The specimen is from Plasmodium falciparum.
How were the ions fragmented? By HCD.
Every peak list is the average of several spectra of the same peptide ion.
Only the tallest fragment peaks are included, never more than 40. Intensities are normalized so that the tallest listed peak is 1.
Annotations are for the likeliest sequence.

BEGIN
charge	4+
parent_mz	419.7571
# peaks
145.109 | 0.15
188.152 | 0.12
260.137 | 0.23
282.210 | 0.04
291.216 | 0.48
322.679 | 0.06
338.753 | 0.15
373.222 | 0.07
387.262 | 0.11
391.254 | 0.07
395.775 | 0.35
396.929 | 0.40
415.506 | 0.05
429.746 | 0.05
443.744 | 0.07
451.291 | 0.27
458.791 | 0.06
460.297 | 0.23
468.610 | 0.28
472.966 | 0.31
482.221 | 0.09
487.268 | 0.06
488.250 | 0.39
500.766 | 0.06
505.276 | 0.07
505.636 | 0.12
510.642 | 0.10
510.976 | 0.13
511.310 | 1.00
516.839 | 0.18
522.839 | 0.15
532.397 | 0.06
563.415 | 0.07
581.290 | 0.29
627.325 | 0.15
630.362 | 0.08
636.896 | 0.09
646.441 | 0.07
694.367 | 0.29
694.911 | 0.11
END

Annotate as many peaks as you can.
intact tag	145.11
b1	260.14
y2^2	282.21
y1	291.22
b4^2	322.68
y3^2	338.75
b2	373.22
y4-NH3^2	387.26
y4^2	395.78
y7^3	396.93
parent-NH3^4	415.51
b6^2	443.74
y5-H2O^2	451.29
y5^2	460.30
y9^3	472.97
b3	488.25
b7^2	500.77
y6^2	516.84
y2	563.42
b4-NH3	627.33

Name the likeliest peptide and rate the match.
(itraq4)-DIDRLENLK(itraq4)K(itraq4) [secure]

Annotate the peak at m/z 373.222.
m/z 373.222 is assigned as b2, that is, the first 2 residues (DI), charge 1+.

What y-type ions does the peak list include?
y1, y2, y3, y4, y5, y6, y7 and y9.